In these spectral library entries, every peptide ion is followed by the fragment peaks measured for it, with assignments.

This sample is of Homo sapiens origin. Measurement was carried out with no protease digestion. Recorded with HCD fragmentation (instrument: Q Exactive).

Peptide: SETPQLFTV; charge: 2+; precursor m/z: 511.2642
72.0815 80 imm V;
73.0655 4;
74.0607 16 imm T;
84.0450 9 imm E-H2O;
84.0814 8;
86.0970 100 imm L/I;
87.0559 3;
89.0602 3;
101.0713 5 imm Q;
102.0553 14 imm E;
104.0710 5;
110.0716 4;
118.0865 19 y_1;
119.0493 3;
120.0810 34 imm F;
122.0813 6;
123.1171 5;
129.1023 9;
132.1020 48;
136.0757 7;
147.1015 5;
159.0765 3;
166.0861 3;
171.0766 3;
173.0921 3;
173.1285 9;
183.1495 3;
189.0870 16 a_2;
199.0713 3 b_2-H2O;
201.0877 3;
201.1236 15 y_2-H2O;
202.1074 4;
207.1129 7;
212.1031 6;
215.1391 5;
217.0819 27 b_2;
219.1339 45 y_2;
221.1278 4 internal FT-CO;
226.1186 16 internal PQ;
229.1178 8;
231.1700 5;
235.1077 3;
243.1323 9;
249.1233 8 internal FT;
318.1295 5 b_3;
325.1869 4;
339.2024 10 internal PQL;
348.1931 3 y_3-H2O;
440.2603 3;
461.2778 3 y_4-H2O;
486.2724 4 internal PQLF;
542.7733 3;
587.3210 3 internal PQLFT;
638.3129 5 b_6-H2O;
656.3237 6 b_6;
674.3123 3;
678.3947 4;
686.3882 4 y_6-H2O;
688.3675 6;
745.3259 3;
785.3798 3 b_7-H2O;
790.3495 8;
791.4781 4;
823.3827 5
Assignment confidence: very high, 99%